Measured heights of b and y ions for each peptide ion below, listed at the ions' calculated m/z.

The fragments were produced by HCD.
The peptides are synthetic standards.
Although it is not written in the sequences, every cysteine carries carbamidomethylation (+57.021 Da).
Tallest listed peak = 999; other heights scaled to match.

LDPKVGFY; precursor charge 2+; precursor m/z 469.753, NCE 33
182.081 / 360 = y1
229.118 / 380 = b2
329.150 / 120 = y2
355.697 / 599 = y6++
386.171 / 40 = y3
485.239 / 110 = y4
610.356 / 10 = b6
613.334 / 210 = y5
710.387 / 999 = y6
825.414 / 30 = y7

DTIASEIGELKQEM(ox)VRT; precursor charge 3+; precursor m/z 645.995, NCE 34
120.066 / 50 = y1
217.082 / 999 = b2
276.167 / 120 = y2
330.166 / 340 = b3
375.235 / 60 = y3
401.203 / 270 = b4
454.237 / 100 = y7++
488.235 / 30 = b5
510.779 / 150 = y8++
522.270 / 90 = y4
575.300 / 50 = y9++
603.811 / 440 = y10++
651.313 / 160 = y5
660.353 / 410 = y11++
724.874 / 180 = y12++
768.390 / 719 = y13++
779.372 / 330 = y6
781.374 / 10 = b14++
803.909 / 969 = y14++
860.451 / 250 = y15++
907.467 / 210 = y7
1020.551 / 120 = y8
1149.593 / 30 = y9
1206.615 / 170 = y10
1319.699 / 10 = y11

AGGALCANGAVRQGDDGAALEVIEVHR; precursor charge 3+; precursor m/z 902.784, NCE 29
175.119 / 487 = y1
186.087 / 205 = b3
257.124 / 359 = b4
312.178 / 51 = y2
370.208 / 154 = b5
411.246 / 77 = y3
530.239 / 77 = b6
540.289 / 128 = y4
653.373 / 256 = y5
715.319 / 128 = b8
752.441 / 282 = y6
821.374 / 51 = b18++
856.892 / 128 = b19++
881.484 / 435 = y7
882.953 / 256 = y16++
913.434 / 102 = b20++
932.487 / 128 = y17++
942.446 / 77 = b11
968.006 / 77 = y18++
994.568 / 154 = y8
996.516 / 333 = y19++
1053.538 / 435 = y20++
1065.605 / 205 = y9
1089.057 / 512 = y21++
1169.072 / 999 = y22++
1193.664 / 179 = y11
1225.614 / 282 = y23++
1226.606 / 154 = b13
1308.691 / 102 = y12

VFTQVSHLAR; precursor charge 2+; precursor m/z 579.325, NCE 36
175.119 / 250 = y1
246.156 / 140 = y2
247.144 / 390 = b2
292.169 / 40 = y5++
341.703 / 40 = y6++
348.192 / 70 = b3
359.240 / 130 = y3
405.733 / 50 = y7++
456.257 / 180 = y8++
456.751 / 60 = b8++
476.250 / 40 = b4
496.299 / 230 = y4
529.791 / 100 = y9++
575.319 / 10 = b5
583.331 / 999 = y5
682.399 / 799 = y6
810.458 / 509 = y7
911.506 / 999 = y8
912.494 / 290 = b8
1058.574 / 140 = y9

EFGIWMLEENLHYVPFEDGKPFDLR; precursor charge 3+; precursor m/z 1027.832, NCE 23
277.118 / 113 = b2
288.203 / 900 = y2
334.140 / 436 = b3
416.737 / 84 = y7++
447.224 / 211 = b4
633.303 / 127 = b5
647.351 / 211 = y5
660.833 / 605 = y11++
710.367 / 84 = y12++
764.344 / 70 = b6
791.899 / 70 = y13++
831.885 / 70 = b13++
832.468 / 183 = y7
860.428 / 169 = y14++
877.428 / 98 = b7
947.495 / 84 = y8
973.992 / 84 = y16++
1006.470 / 155 = b8
1038.513 / 183 = y17++
1103.034 / 352 = y18++
1135.513 / 56 = b9
1159.576 / 549 = y19++
1225.096 / 591 = y20++
1318.136 / 999 = y21++
1320.658 / 422 = y11
1397.646 / 253 = b23++
1403.189 / 127 = y23++
1419.727 / 84 = y12
1761.830 / 127 = b14

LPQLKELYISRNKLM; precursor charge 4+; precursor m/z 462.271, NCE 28
150.058 / 50 = y1
211.144 / 20 = b2
263.142 / 20 = y2
339.203 / 20 = b3
431.252 / 30 = y7++
503.294 / 10 = y12+++
512.784 / 50 = y8++
528.647 / 90 = b13+++
545.980 / 40 = y13+++
569.326 / 30 = y9++
578.331 / 999 = y14+++
633.847 / 30 = y10++
697.895 / 30 = y11++
748.413 / 20 = y6
754.437 / 60 = y12++
792.467 / 30 = b13++
818.466 / 20 = y13++
861.497 / 10 = y7

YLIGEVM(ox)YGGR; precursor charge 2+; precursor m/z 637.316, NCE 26
232.140 / 20 = y2
277.155 / 909 = b2
289.162 / 60 = y3
349.668 / 20 = y6++
390.239 / 80 = b3
414.189 / 20 = y7++
442.700 / 20 = y8++
447.260 / 20 = b4
452.225 / 90 = y4
499.242 / 599 = y9++
555.784 / 60 = y10++
576.303 / 30 = b5
599.261 / 150 = y5
675.371 / 20 = b6
698.329 / 200 = y6
822.407 / 10 = b7
827.372 / 130 = y7
884.393 / 999 = y8
997.477 / 699 = y9
1110.561 / 40 = y10

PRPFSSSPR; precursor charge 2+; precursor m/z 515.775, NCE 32
175.119 / 190 = y1
254.161 / 619 = b2
272.172 / 50 = y2
389.198 / 60 = y7++
467.249 / 110 = y8++
533.268 / 50 = y5
585.314 / 30 = b5
680.336 / 40 = y6
759.378 / 160 = b7
777.389 / 999 = y7
856.431 / 20 = b8

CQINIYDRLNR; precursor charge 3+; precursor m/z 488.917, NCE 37
175.119 / 380 = y1
279.677 / 769 = y4++
289.096 / 330 = b2
289.162 / 70 = y2
337.191 / 80 = y5++
402.181 / 40 = b3
402.246 / 170 = y3
418.722 / 320 = y6++
475.264 / 320 = y7++
532.286 / 919 = y8++
558.347 / 70 = y4
588.828 / 999 = y9++
652.857 / 160 = y10++
836.437 / 30 = y6

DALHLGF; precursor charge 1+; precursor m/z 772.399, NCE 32
166.086 / 20 = y1
187.071 / 20 = b2
300.155 / 30 = b3
437.214 / 999 = b4
473.251 / 290 = y4
550.298 / 330 = b5
586.335 / 30 = y5
607.320 / 110 = b6
657.372 / 20 = y6

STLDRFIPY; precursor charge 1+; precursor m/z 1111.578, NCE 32
189.087 / 40 = b2
279.134 / 270 = y2
302.171 / 50 = b3
392.218 / 50 = y3
417.198 / 70 = b4
573.299 / 490 = b5
695.388 / 999 = y5
720.367 / 290 = b6
810.414 / 60 = y6
833.452 / 529 = b7
930.504 / 40 = b8